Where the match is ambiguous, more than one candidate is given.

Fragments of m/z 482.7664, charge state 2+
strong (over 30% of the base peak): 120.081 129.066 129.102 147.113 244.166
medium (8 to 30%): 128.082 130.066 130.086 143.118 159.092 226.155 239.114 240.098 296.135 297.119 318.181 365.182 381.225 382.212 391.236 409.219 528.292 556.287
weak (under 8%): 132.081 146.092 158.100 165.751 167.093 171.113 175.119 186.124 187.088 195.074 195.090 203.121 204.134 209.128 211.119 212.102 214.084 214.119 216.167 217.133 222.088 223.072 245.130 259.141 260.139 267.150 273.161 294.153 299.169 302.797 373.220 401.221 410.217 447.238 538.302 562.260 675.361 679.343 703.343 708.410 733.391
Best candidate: QQGLFFPK
Confidence: almost certain
Modified residues: none; Calculated mass: 963.5178 Da; Share of listed intensity explained: 63%; Source protein: Threonine synthase (thrC, B4F2U9); Position in protein: 26-33; Neutral mass: 963.518 Da
Fragment assignments: {"immonium F": 120.081, "y1-H2O+": 129.102, "y1-NH3+": 130.086, "internal GL-CO": 143.118, "y1+": 147.113, "internal GL": 171.113, "internal FP-CO": 217.133, "y2-H2O+": 226.155, "b2-H2O+": 239.114, "b2-NH3+": 240.098, "y2+": 244.166, "internal FP": 245.130, "b3-H2O+": 296.135, "b3-NH3+": 297.119, "internal QGL": 299.169, "internal GLF": 318.181, "y3+": 391.236, "b4-H2O+": 409.219, "y4+": 538.302, "b5-H2O+": 556.287, "y6+": 708.410}

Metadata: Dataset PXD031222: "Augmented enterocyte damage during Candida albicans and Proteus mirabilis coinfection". Species listed for the study: Candida albicans and Proteus mirabilis HI4320. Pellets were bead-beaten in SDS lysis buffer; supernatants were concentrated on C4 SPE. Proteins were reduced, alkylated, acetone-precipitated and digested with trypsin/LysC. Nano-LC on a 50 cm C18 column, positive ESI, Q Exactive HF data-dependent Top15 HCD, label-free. Sample details: strain: HI4320; medium: KBM cell culture medium; treatment: none (unconditioned medium); time: 5 h. Digestion of the proteins employed trypsin. For these measurements the instrument was Q Exactive HF.